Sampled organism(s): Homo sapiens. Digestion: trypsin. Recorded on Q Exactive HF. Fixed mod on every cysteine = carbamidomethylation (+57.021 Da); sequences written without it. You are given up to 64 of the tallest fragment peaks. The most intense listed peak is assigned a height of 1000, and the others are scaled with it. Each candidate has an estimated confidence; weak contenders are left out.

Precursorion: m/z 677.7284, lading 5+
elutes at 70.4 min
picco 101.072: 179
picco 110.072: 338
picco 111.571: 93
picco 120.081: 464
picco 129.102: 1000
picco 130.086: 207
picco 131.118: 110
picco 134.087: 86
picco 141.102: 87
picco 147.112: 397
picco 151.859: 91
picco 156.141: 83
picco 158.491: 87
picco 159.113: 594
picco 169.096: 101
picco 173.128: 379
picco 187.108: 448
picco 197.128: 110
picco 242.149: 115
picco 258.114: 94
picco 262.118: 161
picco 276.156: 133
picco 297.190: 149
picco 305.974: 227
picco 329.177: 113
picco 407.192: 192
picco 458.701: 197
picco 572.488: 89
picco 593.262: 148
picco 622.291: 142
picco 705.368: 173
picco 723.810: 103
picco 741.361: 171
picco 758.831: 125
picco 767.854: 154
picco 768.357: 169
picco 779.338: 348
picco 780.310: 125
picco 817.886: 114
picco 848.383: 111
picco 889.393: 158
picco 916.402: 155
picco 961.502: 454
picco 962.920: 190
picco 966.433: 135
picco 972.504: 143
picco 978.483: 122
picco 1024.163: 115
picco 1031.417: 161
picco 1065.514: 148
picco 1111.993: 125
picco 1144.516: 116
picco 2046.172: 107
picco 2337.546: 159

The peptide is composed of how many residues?
29 residues.

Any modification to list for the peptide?
No reportable modification.

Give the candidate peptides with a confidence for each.
VSLQWGHQEVPAKFNFASDVLDHWADMEK
Match confidence: 99%

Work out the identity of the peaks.
* 147.112 = y1
* 276.156 = y2
* 407.192 = y3
* 593.262 = y5
* 779.338 = y6
* 916.402 = y7
* 458.701 = y7^2+
* 1031.417 = y8
* 1144.516 = y9
* 622.291 = y10^2+
* 758.831 = y13^2+
* 889.393 = y15^2+
* 962.920 = y16^2+
* 187.108 = b2
* 1065.514 = b9
* 129.102 = y1-H2O
* 130.086 = y1-NH3
* 169.096 = b2-H2O
* 961.502 = b17-H2O^2+
* 159.113 = a2
* 197.128 = int. VP
* 242.149 = int. LQ
* 262.118 = int. FN
* 297.190 = int. PAK
* 705.368 = int. PAKFNF
* 101.072 = immonium Q
* 110.072 = immonium H
* 120.081 = immonium F

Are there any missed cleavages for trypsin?
Cleavage did not occur after K13; the total is 1.

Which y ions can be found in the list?
y1, y2, y3, y5, y6, y7, y8, y9, y10, y13, y15 and y16.

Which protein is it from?
Acyl-coenzyme A synthetase ACSM2A, mitochondrial (ACSM2A, Q08AH3), residues 31 to 59; number of other genes with the same peptide: 1.